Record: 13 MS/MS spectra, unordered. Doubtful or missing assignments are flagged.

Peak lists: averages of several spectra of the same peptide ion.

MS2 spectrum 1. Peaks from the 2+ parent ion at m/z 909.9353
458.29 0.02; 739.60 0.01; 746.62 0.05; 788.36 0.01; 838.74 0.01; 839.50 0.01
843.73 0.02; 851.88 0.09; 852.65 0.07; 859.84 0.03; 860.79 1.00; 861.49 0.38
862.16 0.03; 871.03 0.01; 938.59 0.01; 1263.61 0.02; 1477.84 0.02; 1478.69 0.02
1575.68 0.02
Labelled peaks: 458.29 -> y4, 859.84 -> y14^2, 1575.68 -> b13, 746.62 -> y13-H3PO4^2, 1263.61 -> b11-H3PO4, 1477.84 -> b13-H3PO4, 860.79 -> parent-H3PO4^2, 1478.69 -> b13-H3PO4 iso1
Putative peptide: TKVS[Phospho]EQQHDIDTLPK (prob. 80%); or T[Phospho]KVSEQQHDIDTLPK (prob. 10%)
Localization is not certain.

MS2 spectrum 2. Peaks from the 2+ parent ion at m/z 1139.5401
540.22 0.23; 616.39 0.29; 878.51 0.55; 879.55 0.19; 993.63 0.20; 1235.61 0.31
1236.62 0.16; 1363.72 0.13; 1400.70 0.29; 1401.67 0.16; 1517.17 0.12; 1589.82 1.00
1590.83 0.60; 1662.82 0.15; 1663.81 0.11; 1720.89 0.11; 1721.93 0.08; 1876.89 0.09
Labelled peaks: 616.39 -> y5, 878.51 -> y7 +FD, 993.63 -> y8 +D, 1235.61 -> y10 +IE, 1363.72 -> y11 +K, 1589.82 -> y13 +PE, 1720.89 -> y14 +M, 1400.70 -> b12, 1662.82 -> b14 +FD, 1876.89 -> b16 +VD, 540.22 -> b5-H2O, 879.55 -> y7 iso1, 1236.62 -> y10 iso1, 1401.67 -> b12 iso1, 1590.83 -> y13 iso1, 1663.81 -> b14 iso1, 1721.93 -> y14 iso1
Putative peptide: C[Pyro-carbamidomethyl]ISTLMPEKIEDFDVDNIR (prob. 90%)

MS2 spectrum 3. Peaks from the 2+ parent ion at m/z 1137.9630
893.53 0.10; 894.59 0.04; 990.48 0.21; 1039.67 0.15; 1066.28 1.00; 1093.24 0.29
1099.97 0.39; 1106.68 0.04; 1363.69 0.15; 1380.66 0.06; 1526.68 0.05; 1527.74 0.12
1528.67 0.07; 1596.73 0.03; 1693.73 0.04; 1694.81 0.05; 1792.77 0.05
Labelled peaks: 990.48 -> y7, 1363.69 -> y10 +EED, 1527.74 -> b12, 1694.81 -> b13 +S[Phospho], 1380.66 -> y11-H3PO4, 1596.73 -> b13-H3PO4, 1792.77 -> b14-NH3, 1528.67 -> b12 iso1
Putative peptide: EYNNIYDEEDNKS[Phospho]DKYR (prob. 60%); or EYNNIYDEEDNKSDKY[Phospho]R (prob. 30%); or something unlisted (prob. 10%)
Localization is not certain.

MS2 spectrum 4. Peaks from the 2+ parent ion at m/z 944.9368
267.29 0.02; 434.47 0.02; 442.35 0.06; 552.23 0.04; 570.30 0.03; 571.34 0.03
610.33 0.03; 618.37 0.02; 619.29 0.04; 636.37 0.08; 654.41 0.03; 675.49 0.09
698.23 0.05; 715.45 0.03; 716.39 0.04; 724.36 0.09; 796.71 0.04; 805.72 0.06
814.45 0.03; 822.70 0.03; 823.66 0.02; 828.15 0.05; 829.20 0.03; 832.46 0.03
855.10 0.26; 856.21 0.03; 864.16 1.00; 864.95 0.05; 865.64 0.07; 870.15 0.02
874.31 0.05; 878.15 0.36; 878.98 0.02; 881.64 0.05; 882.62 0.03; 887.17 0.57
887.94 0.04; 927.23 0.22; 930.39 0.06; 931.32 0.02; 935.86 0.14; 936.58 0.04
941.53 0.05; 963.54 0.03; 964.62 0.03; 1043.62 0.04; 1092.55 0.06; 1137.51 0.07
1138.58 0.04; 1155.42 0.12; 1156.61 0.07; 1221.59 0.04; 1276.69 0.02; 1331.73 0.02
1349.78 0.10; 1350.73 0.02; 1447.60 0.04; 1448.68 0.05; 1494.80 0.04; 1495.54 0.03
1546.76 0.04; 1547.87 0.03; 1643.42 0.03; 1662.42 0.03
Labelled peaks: no assignments
Putative peptide: no reliable match

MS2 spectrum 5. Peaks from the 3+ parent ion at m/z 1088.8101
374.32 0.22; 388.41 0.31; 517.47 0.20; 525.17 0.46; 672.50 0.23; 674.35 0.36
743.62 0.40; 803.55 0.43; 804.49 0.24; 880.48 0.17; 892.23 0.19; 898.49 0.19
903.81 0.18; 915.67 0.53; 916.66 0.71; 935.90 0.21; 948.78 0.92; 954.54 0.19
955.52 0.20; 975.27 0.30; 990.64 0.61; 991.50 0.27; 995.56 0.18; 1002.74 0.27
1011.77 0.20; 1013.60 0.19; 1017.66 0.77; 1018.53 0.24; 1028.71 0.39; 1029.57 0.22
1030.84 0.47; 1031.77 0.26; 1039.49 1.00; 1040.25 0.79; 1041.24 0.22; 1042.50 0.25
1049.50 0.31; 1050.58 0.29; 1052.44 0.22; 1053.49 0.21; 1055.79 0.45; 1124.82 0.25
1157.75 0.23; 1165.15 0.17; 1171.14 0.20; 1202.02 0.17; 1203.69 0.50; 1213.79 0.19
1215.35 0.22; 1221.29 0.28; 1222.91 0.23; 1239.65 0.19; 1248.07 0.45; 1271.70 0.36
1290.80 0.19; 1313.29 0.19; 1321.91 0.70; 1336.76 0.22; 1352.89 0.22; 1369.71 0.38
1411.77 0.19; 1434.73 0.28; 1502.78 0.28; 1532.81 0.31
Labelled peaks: 374.32 -> y3 +INK, 674.35 -> y5 +NW, 803.55 -> y6 +E, 916.66 -> y7 +L, 1017.66 -> y8 +T, 1203.69 -> y9 +W, 948.78 -> y15^2, 1248.07 -> y20^2, 1321.91 -> y21^2 +F, 898.49 -> b7, 1013.60 -> b8 +D, 1369.71 -> b11 +NEI, 1532.81 -> b12 +Y, 1124.82 -> b18^2, 1502.78 -> b24^2, 672.50 -> b6-H3PO4, 880.48 -> b7-H2O, 995.56 -> b8-H2O, 1271.70 -> b11-H3PO4, 1434.73 -> b12-H3PO4, 804.49 -> y6 iso1, 1018.53 -> y8 iso1
Putative peptide: S[Phospho]NIDIFQDNEIYGDNENWTLENWINK (prob. 99%)

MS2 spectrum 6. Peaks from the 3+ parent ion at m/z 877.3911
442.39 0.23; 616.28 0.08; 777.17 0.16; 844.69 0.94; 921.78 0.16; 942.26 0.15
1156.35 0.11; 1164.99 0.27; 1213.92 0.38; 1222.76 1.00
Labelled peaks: 442.39 -> y4, 1164.99 -> y20^2, 1222.76 -> y21^2 +D, 616.28 -> b6-H2O, 1156.35 -> y20-H2O^2 or y20-NH3^2, 1213.92 -> y21-H2O^2 or y21-NH3^2, 844.69 -> parent-H3PO4^3
Putative peptide: SVDSNMC[Carbamidomethyl]VDTNSKDNLLNT[Phospho]PGIR (prob. 35%); or SVDSNMC[Carbamidomethyl]VDTNS[Phospho]KDNLLNTPGIR (prob. 10%); or SVDS[Phospho]NMC[Carbamidomethyl]VDTNSKDNLLNTPGIR (prob. 5%); or SVDSNMC[Carbamidomethyl]VDT[Phospho]NSKDNLLNTPGIR (prob. 5%); or something unlisted (prob. 45%)
Localization is not certain.

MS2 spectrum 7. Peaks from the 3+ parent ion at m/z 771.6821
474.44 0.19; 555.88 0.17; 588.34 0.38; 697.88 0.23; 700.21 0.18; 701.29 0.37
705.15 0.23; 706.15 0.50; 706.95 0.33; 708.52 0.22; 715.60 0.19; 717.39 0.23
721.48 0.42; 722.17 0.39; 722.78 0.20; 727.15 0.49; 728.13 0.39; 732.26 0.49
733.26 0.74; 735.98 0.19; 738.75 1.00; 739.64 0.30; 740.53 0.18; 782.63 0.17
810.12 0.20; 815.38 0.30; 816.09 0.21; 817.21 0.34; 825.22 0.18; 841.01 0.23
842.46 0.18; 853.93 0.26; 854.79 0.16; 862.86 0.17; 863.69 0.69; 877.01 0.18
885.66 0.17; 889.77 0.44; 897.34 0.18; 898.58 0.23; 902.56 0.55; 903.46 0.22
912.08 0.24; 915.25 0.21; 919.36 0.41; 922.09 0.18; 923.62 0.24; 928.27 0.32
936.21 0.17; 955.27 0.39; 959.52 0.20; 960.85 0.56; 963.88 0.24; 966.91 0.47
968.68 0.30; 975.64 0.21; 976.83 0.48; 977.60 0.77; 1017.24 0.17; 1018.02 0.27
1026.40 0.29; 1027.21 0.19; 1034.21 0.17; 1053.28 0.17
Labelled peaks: 474.44 -> y4, 588.34 -> y5 +N, 701.29 -> y6 +L, 815.38 -> y7 +N, 902.56 -> y8 +S, 1053.28 -> b9, 706.15 -> b12^2 +DNE, 863.69 -> b15^2 +SNL, 976.83 -> b17^2 +NL, 1026.40 -> b18^2 +V, 928.27 -> y16^2 or b17-H3PO4^2, 903.46 -> y8 iso1
Putative peptide: PTEMNS[Phospho]SLLDNESNLNLVDK (prob. 35%); or PT[Phospho]EMNSSLLDNESNLNLVDK (prob. 30%); or PTEMNSS[Phospho]LLDNESNLNLVDK (prob. 25%)
Localization is not certain.

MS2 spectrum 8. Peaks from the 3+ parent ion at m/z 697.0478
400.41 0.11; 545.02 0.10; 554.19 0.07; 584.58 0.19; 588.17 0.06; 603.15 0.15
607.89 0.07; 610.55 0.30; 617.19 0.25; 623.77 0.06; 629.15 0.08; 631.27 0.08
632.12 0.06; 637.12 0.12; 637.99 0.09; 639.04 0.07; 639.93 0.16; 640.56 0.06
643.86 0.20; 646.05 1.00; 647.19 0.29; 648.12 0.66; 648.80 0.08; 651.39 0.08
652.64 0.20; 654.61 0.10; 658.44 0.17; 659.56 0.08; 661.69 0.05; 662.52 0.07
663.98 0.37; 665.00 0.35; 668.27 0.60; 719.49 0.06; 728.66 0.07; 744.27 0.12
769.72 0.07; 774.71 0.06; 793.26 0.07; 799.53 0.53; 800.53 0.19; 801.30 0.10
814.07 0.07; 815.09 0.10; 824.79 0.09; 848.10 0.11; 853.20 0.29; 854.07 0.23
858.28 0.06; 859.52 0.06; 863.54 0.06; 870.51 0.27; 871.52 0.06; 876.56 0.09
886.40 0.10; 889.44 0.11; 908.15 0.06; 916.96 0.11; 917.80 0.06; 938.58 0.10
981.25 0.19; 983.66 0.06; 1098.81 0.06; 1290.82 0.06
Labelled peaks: 603.15 -> y5, 799.53 -> y7 +PV, 400.41 -> y7^2, 870.51 -> y8 +A, 983.66 -> y9 +I, 1098.81 -> y10 +D, 916.96 -> y16^2, 981.25 -> y17^2 +K, 654.61 -> y17^3, 863.54 -> b7, 610.55 -> b10^2 +KDI, 1290.82 -> b11 +A, 646.05 -> b11^2, 744.27 -> b13^2 +PV, 858.28 -> b15^2 +ID, 545.02 -> b9-H2O^2, 637.12 -> b11-H2O^2, 871.52 -> y8 iso1
Putative peptide: KKEFSENKDIAPVIDVTR (prob. 99%)

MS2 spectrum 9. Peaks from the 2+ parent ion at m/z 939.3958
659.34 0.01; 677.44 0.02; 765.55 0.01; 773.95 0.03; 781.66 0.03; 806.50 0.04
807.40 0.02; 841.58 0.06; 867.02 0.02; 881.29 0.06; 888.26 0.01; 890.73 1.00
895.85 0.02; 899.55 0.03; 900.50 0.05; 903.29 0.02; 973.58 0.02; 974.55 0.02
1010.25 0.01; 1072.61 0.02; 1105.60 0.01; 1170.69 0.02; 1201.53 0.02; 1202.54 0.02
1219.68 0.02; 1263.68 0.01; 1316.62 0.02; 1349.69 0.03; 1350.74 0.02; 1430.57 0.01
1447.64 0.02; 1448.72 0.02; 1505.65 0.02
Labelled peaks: 677.44 -> y5, 806.50 -> y6 +E, 1202.54 -> y9 +NS[Phospho]D, 1316.62 -> y10 +N, 773.95 -> y12^2 +VM, 895.85 -> y14^2 +MI, 1201.53 -> b10, 1349.69 -> y11-H3PO4, 1448.72 -> y12-H3PO4, 781.66 -> y13-H3PO4^2, 974.55 -> b9-H3PO4, 1505.65 -> b13-H3PO4, 890.73 -> parent-H3PO4^2, 807.40 -> y6 iso1, 1350.74 -> y11-H3PO4 iso1
Putative peptide: SMIVMNNS[Phospho]DEC[Carbamidomethyl]IEKK (prob. 99%)
From protein: Protein DOP1 homolog PFC0245c (PFC0245c, O97239); Location: 2811-2825

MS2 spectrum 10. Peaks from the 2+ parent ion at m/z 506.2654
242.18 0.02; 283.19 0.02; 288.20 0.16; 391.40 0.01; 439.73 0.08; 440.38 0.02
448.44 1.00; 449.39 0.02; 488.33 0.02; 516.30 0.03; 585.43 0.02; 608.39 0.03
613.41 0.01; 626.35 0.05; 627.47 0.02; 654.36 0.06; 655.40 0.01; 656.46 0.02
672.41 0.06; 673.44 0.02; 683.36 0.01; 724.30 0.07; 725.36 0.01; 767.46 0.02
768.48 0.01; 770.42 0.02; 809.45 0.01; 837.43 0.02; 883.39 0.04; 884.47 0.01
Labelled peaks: 288.20 -> y2 +LR, 516.30 -> y4 +VE, 770.42 -> y6 +SS[Phospho], 883.39 -> y7 +L, 242.18 -> b2 +KL, 724.30 -> b6, 837.43 -> b7 +L, 585.43 -> y5-H3PO4, 672.41 -> y6-H3PO4, 626.35 -> b6-H3PO4, 627.47 -> b6-H3PO4 iso1, 673.44 -> y6-H3PO4 iso1, 725.36 -> b6 iso1, 884.47 -> y7 iso1
Putative peptide: KLSS[Phospho]VELR (prob. 90%); or KLS[Phospho]SVELR (prob. 10%)
Localization is not certain.

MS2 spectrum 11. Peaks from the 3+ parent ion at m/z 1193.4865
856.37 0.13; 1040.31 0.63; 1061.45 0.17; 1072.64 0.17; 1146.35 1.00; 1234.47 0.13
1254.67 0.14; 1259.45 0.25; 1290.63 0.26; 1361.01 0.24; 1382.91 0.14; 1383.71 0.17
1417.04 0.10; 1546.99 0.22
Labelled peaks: 1259.45 -> y22^2, 1146.35 -> y31^3, 1061.45 -> b11, 1040.31 -> y19-H3PO4^2, 1382.91 -> y25-H3PO4^2, 1546.99 -> y27^2 or b30-H3PO4^2
Putative peptide: AAGGDDDDDNDIDLFGDDDDNTKDSAS[Phospho]NLLLEK (prob. 25%); or AAGGDDDDDNDIDLFGDDDDNTKDS[Phospho]ASNLLLEK (prob. 25%); or AAGGDDDDDNDIDLFGDDDDNT[Phospho]KDSASNLLLEK (prob. 10%); or something unlisted (prob. 40%)
Localization is not certain.

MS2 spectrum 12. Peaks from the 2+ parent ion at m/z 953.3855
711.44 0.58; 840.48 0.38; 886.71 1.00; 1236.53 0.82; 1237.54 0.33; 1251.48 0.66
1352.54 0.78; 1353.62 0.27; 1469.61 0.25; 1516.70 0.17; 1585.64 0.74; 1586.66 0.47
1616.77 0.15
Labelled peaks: 711.44 -> y6, 840.48 -> y7 +E, 1251.48 -> y10 +S[Phospho]ED, 1352.54 -> y11 +T, 1616.77 -> y13 +TY, 1585.64 -> b13, 1353.62 -> y11 iso1, 1586.66 -> b13 iso1
Putative peptide: STTTYTS[Phospho]EDEYNISSK (prob. 75%); or STTTYTSEDEY[Phospho]NISSK (prob. 5%); or something unlisted (prob. 20%)
Localization is not certain.

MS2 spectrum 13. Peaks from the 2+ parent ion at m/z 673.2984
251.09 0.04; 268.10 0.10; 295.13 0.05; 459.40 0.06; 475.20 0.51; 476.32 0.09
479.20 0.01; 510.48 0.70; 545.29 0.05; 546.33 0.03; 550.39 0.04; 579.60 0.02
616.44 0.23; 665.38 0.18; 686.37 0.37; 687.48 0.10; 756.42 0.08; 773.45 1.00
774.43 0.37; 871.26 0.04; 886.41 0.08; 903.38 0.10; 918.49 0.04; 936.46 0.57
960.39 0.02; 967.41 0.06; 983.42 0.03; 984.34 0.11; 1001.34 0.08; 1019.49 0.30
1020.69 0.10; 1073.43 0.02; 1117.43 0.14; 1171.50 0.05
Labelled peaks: 686.37 -> y6, 773.45 -> y7 +S, 936.46 -> y8 +Y, 1117.43 -> y9 +T[Phospho], 616.44 -> y10^2 +N, 1001.34 -> b8, 1171.50 -> b10 +GL, 756.42 -> y7-NH3, 918.49 -> y8-H2O, 1019.49 -> y9-H3PO4, 510.48 -> y9-H3PO4^2, 550.39 -> y9-H2O^2, 475.20 -> b4-H3PO4, 871.26 -> b7-NH3, 903.38 -> b8-H3PO4, 983.42 -> b8-H2O, 984.34 -> b8-NH3, 960.39 -> b9-H3PO4, 1073.43 -> b10-H3PO4, 545.29 -> a4, 476.32 -> b4-H3PO4 iso1, 687.48 -> y6 iso1, 774.43 -> y7 iso1
Putative peptide: NNT[Phospho]YSNNLGLR (prob. 99%)

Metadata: Origin (species): Plasmodium falciparum. Fragmentation type: CID. Fragment m/z values are accurate only to about 0.5.